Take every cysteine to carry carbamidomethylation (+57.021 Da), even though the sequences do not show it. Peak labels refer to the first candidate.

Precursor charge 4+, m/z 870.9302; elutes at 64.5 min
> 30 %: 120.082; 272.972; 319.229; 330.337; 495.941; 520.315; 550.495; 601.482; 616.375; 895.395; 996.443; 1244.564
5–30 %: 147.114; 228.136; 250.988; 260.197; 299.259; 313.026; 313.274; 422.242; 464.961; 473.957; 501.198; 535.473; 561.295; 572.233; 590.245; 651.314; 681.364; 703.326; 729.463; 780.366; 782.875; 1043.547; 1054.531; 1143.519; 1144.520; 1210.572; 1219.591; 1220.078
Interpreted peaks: y1 147.114 | y2 260.197 | y5 651.314 | y6 780.366 | y7 895.395 | y8 996.443 | y9 1143.519 | y10 1244.564 | b6 590.245 | b7 703.326 | b10 1043.547 | b20^2 1054.531 | y13-H2O^2 782.875 | y21-NH3^2 1210.572 | b5-H2O 501.198 | b6-H2O 572.233 | internal LN 228.136 | Imm-F 120.082 | y9+i 1144.520
Matches: {"SSQSEALLNITNNGIHFAPLQTFTDEEMMIK at M+1": 0.85}
PTMs: none
Elemental formula: C151H239N39O51S2
Monoisotopic mass: 3478.6749 Da
Cleavages seen: 12 of 30
Source protein: Short/branched chain specific acyl-CoA dehydrogenase, mitochondrial (ACADSB, P45954)
Position in protein: 35-65
Stretches of unproven order: S1-A6, L8-I10, T11-L20, E27-M29

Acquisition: In terms of species, the sample is from Homo sapiens. The protease used was trypsin. Acquired with HCD fragmentation.